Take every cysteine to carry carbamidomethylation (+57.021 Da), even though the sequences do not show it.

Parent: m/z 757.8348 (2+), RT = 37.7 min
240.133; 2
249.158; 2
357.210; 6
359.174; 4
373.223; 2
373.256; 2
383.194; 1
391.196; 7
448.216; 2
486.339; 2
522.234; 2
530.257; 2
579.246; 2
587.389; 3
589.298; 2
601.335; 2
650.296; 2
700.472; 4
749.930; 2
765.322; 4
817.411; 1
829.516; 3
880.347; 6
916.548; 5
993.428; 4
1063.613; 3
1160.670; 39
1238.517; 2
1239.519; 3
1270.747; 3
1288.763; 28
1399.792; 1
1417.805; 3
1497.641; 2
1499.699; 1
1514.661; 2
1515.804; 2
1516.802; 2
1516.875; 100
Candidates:
* YLNMLDDAMSGER	strong, 90%
Mass error: +0.6 ppm
Share of listed intensity explained: 14%
Bond coverage: 8 of 12
Species: Caulobacter vibrioides
Measured neutral mass: 1513.655 Da
Assignments:
ion	m/z
y_4+	448.22
y_5+	579.25
y_6+	650.30
y_7+	765.32
y_8+	880.35
y_9+	993.43
y_11+	1238.52
b_3+	391.20
b_4+	522.23
a_2+	249.16
parent+	1514.66
y_11+ 13C	1239.52

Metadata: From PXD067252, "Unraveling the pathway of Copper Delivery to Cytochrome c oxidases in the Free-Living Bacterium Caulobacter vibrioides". The sample comes from Caulobacter vibrioides NA1000. The sample: strain: NA1000; material: whole cells. Protein cleavage by trypsin. Recorded on timsTOF Pro.